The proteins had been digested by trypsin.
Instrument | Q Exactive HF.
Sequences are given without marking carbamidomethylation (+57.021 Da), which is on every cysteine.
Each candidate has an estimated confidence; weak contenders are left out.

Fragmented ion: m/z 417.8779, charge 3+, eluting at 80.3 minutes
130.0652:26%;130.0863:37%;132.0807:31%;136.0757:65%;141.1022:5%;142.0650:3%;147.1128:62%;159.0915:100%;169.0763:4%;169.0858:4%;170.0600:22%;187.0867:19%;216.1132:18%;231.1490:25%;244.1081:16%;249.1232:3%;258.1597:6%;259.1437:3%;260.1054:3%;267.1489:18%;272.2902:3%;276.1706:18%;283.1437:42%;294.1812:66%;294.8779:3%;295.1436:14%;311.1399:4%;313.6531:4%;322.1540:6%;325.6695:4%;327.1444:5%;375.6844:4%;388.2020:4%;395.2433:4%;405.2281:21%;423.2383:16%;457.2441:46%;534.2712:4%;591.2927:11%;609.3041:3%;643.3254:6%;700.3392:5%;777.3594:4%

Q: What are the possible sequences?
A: KFFEGWYFK (prob. 99%)

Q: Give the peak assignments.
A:
* 147.1128 = y1
* 294.1812 = y2
* 457.2441 = y3
* 643.3254 = y4
* 700.3392 = y5
* 276.1706 = b2
* 423.2383 = b3
* 609.3041 = b5
* 130.0863 = y1-NH3
* 313.6531 = y4-NH3++
* 258.1597 = b2-H2O
* 259.1437 = b2-NH3
* 405.2281 = b3-H2O
* 534.2712 = b4-H2O
* 591.2927 = b5-H2O
* 395.2433 = a3
* 216.1132 = int. GW-CO
* 244.1081 = int. GW
* 267.1489 = int. FF-CO
* 283.1437 = int. YF-CO
* 295.1436 = int. FF
* 311.1399 = int. YF
* 136.0757 = immonium Y
* 159.0915 = immonium W